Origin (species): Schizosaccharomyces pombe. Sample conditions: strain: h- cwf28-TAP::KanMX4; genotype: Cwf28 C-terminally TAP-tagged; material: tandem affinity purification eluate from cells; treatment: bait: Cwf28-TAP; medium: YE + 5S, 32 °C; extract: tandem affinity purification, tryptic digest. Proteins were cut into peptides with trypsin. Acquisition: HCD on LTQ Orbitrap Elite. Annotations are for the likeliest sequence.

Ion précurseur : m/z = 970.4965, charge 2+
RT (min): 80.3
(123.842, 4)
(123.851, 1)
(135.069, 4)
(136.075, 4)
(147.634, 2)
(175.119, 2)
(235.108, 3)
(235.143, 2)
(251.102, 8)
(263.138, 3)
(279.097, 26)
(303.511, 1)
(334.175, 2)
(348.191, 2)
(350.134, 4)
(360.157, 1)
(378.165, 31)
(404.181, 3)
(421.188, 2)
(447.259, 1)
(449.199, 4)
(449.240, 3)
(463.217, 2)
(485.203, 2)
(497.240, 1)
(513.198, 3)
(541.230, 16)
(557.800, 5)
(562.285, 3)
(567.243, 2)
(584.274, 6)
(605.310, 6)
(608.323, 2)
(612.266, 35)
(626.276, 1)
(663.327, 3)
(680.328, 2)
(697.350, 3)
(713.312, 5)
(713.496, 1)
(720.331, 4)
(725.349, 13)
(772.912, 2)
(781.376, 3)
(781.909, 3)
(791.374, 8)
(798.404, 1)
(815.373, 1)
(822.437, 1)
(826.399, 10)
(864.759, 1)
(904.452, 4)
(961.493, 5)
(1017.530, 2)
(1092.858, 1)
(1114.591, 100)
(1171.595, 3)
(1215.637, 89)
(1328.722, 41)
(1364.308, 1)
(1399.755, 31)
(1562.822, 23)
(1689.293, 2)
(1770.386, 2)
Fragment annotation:
ion	m/z
y1	175.119
y3	421.188
y5	605.310
y6	720.331
y7	791.374
y8	904.452
y9	1017.530
y10	1114.591
y10²⁺	557.800
y11	1215.637
y11²⁺	608.323
y12	1328.722
y13	1399.755
y14	1562.822
y14²⁺	781.909
b2	279.097
b3	378.165
b4	541.230
b5	612.266
b6	725.349
b7	826.399
y14-H2O²⁺	772.912
y15-H2O²⁺	822.437
b3-H2O	360.157
a2	251.102
a5	584.274
a6	697.350
a7	798.404
prec-H2O²⁺	961.493
internal YA	235.108
internal YV-CO	235.143
internal YV	263.138
internal VYA	334.175
internal YAI	348.191
internal VYAI	447.259
internal YAIT	449.240
internal YVYA	497.240
imm Y	136.075
First choice: DYVYAITPLLADALMDR, probability 0.99
Formula: C88H138N20O27S
Calculated monoisotopic mass: 1938.9761 Da
Intensity explained: 89%
Protein match: U2 snRNP component prp10 (prp10, Q10178)
Species: Schizosaccharomyces pombe
Neutral mass: 1938.978 Da
Order not fixed by the main ion series: D1-Y2, A13-L14, M15-D16